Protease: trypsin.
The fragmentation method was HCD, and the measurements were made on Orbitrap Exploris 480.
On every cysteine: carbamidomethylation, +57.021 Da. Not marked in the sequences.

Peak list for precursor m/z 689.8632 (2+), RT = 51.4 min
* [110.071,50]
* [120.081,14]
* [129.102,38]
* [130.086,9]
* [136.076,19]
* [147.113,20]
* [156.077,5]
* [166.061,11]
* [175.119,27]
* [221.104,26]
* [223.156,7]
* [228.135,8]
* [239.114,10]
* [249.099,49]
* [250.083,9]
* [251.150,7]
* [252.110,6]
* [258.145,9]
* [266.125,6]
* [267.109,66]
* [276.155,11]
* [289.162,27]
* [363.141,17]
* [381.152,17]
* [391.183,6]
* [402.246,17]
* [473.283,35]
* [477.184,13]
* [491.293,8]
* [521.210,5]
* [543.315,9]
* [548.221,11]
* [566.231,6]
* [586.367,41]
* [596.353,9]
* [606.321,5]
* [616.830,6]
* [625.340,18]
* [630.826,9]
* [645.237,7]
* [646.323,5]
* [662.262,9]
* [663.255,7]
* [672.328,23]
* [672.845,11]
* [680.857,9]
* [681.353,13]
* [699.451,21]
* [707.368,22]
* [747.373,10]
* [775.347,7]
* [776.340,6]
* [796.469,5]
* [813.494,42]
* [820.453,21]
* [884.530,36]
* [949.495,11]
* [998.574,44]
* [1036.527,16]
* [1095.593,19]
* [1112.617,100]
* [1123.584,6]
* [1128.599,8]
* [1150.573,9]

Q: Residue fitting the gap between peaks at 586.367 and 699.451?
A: Between the peaks lies a gap of 113.084, matching leucine or isoleucine (L/I), for which the residue mass is 113.084.

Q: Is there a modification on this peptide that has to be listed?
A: None to report.

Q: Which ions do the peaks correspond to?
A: {"y1+": 175.119, "y3+": 289.162, "y4+": 402.246, "y5+": 473.283, "y6+": 586.367, "y7+": 699.451, "y8+": 813.494, "y9+": 884.530, "y10+": 998.574, "y11+": 1112.617, "y12++": 625.340, "b2+": 267.109, "b3+": 381.152, "b5+": 566.231, "y8-NH3+": 796.469, "y11-NH3+": 1095.593, "y12-NH3++": 616.830, "b2-H2O+": 249.099, "b3-H2O+": 363.141, "b4-H2O+": 477.184, "b5-H2O+": 548.221, "b6-H2O+": 662.262, "b6-NH3+": 663.255, "b7-H2O+": 775.347, "b7-NH3+": 776.340, "a2+": 239.114, "precursor-H2O++": 680.857, "precursor-NH3++": 681.353, "internal NI": 228.135, "internal HN": 252.110, "Imm-H": 110.071}

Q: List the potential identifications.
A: {"EHNNANILALGGR": 0.99}

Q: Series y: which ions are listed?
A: y1, y3, y4, y5, y6, y7, y8, y9, y10, y11 and y12.

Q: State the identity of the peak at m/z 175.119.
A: The m/z 175.119 peak is y1+, meaning the last residue (R), charge 1+.